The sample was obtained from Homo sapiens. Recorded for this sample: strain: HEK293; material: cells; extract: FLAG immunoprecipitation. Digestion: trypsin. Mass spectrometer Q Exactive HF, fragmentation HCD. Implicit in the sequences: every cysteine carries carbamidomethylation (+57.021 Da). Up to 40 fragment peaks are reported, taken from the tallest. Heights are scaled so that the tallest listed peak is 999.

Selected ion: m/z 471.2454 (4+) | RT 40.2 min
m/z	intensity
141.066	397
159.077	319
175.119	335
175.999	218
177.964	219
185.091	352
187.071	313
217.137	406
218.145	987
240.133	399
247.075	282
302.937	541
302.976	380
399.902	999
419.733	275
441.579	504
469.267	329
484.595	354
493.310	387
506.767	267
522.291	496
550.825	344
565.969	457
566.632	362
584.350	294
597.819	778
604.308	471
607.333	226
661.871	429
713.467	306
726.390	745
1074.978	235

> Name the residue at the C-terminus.
That is arginine (R).

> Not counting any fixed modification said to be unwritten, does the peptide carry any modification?
None to report.

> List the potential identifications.
ADMLEKEQVGHIRAER (99%)

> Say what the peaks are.
175.119 y1, 419.733 y7 2+, 469.267 y8 2+, 597.819 y10 2+, 661.871 y11 2+, 441.579 y11 3+, 726.390 y12 2+, 484.595 y12 3+, 522.291 y13 3+, 565.969 y14 3+, 604.308 y15 3+, 187.071 b2, 159.077 a2, 247.075 int DM

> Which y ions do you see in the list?
y1, y7, y8, y10, y11, y12, y13, y14 and y15.